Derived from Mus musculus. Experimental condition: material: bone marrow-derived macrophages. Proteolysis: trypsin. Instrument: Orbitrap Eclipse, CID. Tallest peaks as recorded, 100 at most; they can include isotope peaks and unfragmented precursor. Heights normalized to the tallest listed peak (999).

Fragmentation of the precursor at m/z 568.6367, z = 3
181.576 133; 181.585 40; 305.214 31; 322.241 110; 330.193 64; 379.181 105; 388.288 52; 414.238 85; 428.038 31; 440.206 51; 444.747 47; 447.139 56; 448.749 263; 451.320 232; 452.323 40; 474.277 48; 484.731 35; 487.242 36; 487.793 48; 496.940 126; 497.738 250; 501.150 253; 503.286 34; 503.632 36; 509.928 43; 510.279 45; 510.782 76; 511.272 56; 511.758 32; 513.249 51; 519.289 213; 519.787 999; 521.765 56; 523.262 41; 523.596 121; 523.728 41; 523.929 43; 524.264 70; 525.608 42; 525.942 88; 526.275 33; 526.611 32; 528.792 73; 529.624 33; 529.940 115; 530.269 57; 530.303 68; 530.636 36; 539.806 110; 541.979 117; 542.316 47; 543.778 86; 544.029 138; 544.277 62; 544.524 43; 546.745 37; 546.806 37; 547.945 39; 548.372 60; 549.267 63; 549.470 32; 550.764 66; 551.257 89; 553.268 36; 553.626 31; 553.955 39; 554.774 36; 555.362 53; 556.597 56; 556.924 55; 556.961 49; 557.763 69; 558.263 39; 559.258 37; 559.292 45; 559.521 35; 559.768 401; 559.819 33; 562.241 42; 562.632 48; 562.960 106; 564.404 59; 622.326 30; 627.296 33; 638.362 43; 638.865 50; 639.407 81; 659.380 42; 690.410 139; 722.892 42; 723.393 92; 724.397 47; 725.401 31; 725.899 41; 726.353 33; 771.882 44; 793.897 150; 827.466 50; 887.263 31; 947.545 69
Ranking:
- [TMTpro]-ERS[Phospho]PNGDIK[TMTpro], probable
PTMs: a TMTpro tag on the N-terminus, phosphorylation on S3 and a TMTpro tag on K9
Elemental formula: C57[13C]14H121N16[15N]4O25P
Calculated mass: 1702.8900 Da
Precursor error: -1.0 ppm
Intensity explained: 13%
Cleavages seen: 4 of 8
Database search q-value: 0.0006
Measured neutral mass: 1702.888 Da
Stretches of unproven order: E1-S3, P4-N5, G6-D7
Peak labels: 305.214 (intact tag) | 330.193 (b(3)-H3PO4 2+) | 379.181 (b(3) 2+) | 451.320 (y(1)) | 452.323 (y(1) iso1) | 474.277 (y(6) 2+) | 484.731 (b(5) 2+) | 521.765 (b(7)-H3PO4 2+) | 549.267 (y(7)-NH3 2+) | 562.241 (b(7)-NH3 2+) | 562.632 (precursor-H2O 3+) | 562.960 (precursor-NH3 3+) | 564.404 (y(2)) | 627.296 (b(8) 2+) | 659.380 (b(3)-H3PO4) | 947.545 (y(6))